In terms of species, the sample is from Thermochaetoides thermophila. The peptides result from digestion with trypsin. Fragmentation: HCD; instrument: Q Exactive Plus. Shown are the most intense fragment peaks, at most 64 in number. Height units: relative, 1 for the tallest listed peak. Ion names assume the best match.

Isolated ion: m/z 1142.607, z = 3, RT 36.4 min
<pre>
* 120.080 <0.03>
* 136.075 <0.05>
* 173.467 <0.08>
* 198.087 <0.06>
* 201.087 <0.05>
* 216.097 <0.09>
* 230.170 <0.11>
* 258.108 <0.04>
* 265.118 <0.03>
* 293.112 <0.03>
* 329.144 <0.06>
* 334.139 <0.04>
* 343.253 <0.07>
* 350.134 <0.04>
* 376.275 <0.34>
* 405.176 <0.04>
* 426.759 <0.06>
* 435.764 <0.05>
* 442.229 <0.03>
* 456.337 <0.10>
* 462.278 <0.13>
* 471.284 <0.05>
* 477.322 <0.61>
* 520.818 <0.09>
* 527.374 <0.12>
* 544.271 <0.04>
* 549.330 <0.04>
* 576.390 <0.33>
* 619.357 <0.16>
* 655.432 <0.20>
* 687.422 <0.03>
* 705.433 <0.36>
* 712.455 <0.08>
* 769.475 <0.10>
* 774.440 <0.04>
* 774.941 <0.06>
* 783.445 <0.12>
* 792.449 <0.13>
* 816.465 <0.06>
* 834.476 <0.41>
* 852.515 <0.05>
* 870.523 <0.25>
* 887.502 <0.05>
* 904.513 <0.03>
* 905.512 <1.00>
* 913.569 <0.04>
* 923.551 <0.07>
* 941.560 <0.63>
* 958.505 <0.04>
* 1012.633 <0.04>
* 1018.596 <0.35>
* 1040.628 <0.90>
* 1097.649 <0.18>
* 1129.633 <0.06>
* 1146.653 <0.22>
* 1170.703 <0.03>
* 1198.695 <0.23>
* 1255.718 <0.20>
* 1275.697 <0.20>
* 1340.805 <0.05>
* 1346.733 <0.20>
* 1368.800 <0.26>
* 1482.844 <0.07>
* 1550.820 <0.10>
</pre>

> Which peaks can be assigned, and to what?
y6 at 905.512 | b9 at 1040.628 | b8 at 941.560 | y2 at 477.322 | y5 at 834.476 | y4 at 705.433 | y7 at 1018.596 | y1 at 376.275 | y3 at 576.390 | b13 at 1368.800 | b7 at 870.523 | b11 at 1198.695 | y8 at 1146.653 | b12 at 1255.718 | y10 at 1346.733 | y9 at 1275.697 | b4 at 655.432 | b10 at 1097.649 | b3 at 527.374 | intact tag at 230.170 | b6 at 769.475 | y12 at 1550.820 | b2 at 456.337 | internal-NT at 216.097 | b5 at 712.455 | b14 at 1482.844 | b8-H2O at 923.551 | b1 at 343.253 | y5-H2O at 816.465 | internal-AEQ at 329.144 | internal-NT-H2O at 198.087 | y8-NH3 at 1129.633 | immonium Y at 136.075 | a13 at 1340.805 | b7-H2O at 852.515 | internal-AE at 201.087 | y6-H2O at 887.502 | internal-EGFA at 405.176 | internal-YEG at 350.134 | internal-EQ at 258.108 | a9 at 1012.633 | a8 at 913.569 | internal-EGF at 334.139 | internal-AEQI at 442.229 | y4-H2O at 687.422 | immonium F at 120.080 | a11 at 1170.703 | internal-YE at 293.112 | internal-TY at 265.118

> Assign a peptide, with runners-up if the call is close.
[TMT6plex]-LLAQGGTAVGTGINTYEGFAEQIAEEVTK[TMT6plex]
Estimated confidence: 0.99

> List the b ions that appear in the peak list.
b1, b2, b3, b4, b5, b6, b7, b8, b9, b10, b11, b12, b13 and b14.

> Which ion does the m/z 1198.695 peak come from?
Ion: b11. m/z: 1198.695. Corresponds to the first 11 residues (LLAQGGTAVGT), charge 1+.

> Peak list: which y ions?
y1, y2, y3, y4, y5, y6, y7, y8, y9, y10 and y12.